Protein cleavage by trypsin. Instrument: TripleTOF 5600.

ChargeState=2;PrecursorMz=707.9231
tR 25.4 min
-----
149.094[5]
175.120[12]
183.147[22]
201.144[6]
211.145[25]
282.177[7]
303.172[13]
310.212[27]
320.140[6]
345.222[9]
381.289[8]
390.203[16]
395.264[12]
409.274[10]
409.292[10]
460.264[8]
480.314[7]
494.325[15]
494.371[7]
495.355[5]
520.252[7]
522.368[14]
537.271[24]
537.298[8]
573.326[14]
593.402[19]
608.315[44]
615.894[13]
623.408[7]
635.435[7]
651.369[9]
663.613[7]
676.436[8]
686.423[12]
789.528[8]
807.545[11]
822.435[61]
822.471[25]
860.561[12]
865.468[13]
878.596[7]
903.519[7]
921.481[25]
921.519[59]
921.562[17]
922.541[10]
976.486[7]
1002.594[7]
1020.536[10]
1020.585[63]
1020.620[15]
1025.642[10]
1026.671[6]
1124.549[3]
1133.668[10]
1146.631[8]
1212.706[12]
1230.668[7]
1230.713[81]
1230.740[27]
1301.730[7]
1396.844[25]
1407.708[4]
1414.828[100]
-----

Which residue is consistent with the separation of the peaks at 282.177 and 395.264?
The gap equals 113.087 and corresponds to leucine or isoleucine (L/I), which has a residue mass of 113.084.

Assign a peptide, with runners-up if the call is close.
#1 IAPIVVLTAFSQR	very strong

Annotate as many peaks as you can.
y1	175.120
internal PI	211.145
b3	282.177
y2	303.172
internal PIV	310.212
y3	390.203
b4	395.264
b5	494.325
y4-NH3	520.252
internal PIVVL	522.368
y4	537.271
b6	593.402
y5	608.315
internal PIVVLT	623.408
b8-H2O	789.528
b8	807.545
y7	822.435
b9-H2O	860.561
y8-H2O	903.519
y8	921.519
y9	1020.585
b10	1025.642
y10	1133.668
y11-H2O	1212.706
y11	1230.713